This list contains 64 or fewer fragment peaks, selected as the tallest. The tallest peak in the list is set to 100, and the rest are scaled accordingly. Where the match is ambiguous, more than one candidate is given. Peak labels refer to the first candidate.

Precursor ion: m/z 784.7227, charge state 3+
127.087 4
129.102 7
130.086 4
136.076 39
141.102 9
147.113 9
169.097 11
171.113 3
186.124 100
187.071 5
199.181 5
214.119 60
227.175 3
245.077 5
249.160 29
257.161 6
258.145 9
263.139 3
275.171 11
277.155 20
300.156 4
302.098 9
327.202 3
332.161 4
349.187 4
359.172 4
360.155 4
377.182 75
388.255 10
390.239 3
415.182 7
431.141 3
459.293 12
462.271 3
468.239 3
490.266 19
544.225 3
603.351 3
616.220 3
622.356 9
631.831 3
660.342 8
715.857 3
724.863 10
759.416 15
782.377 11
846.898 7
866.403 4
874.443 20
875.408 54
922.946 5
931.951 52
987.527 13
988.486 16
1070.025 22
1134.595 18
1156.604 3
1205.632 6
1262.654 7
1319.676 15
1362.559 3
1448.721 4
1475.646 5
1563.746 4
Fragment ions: y1-H2O at 129.102, y1-NH3 at 130.086, Imm-Y at 136.076, y1 at 147.113, int(LG) at 171.113, a2 at 186.124, int(GE) at 187.071, int(IL-CO) at 199.181, b2 at 214.119, int(IL) at 227.175, int(ED) at 245.077, int(YI-CO) at 249.160, y2-H2O at 257.161, y2-NH3 at 258.145, int(VY) at 263.139, y2 at 275.171, int(YI) at 277.155, int(LGE) at 300.156, int(GED) at 302.098, a3 at 349.187, b3-H2O at 359.172, b3-NH3 at 360.155, b3 at 377.182, y3 at 388.255, int(YIL) at 390.239, int(LGED) at 415.182, int(GEDE) at 431.141, y4 at 459.293, a4 at 462.271, b4 at 490.266, b5 at 603.351, y5 at 622.356, y11²⁺ at 631.831, y12²⁺ at 660.342, y13-H2O²⁺ at 715.857, y13²⁺ at 724.863, y6 at 759.416, y14²⁺ at 782.377, y15²⁺ at 846.898, y16-H2O²⁺ at 866.403, y7 at 874.443, y16²⁺ at 875.408, y17-H2O²⁺ at 922.946, y17²⁺ at 931.951, y8 at 987.527, y18²⁺ at 988.486, y19²⁺ at 1070.025, y9 at 1134.595, y10 at 1205.632, y11 at 1262.654, y12 at 1319.676, y13 at 1448.721, y14 at 1563.746
Peptide matches:
1. NVYILGEDEGGAFIDHYALQK | 99%
Modified residues: none
Chemical formula: C107H158N26O34
Mass error: +1.2 ppm
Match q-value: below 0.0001
Taxon: Sulfurospirillum multivorans
Order not fixed by the main ion series: N1-V2

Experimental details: The study's record names Sulfurospirillum multivorans and Sulfurospirillum cavolei NBRC 109482. Conditions of this sample: material: cells; extract: crude extract, short SDS gel cleanup. Proteolytic enzyme: trypsin. Fragment spectra were generated by HCD and measured on Orbitrap Fusion.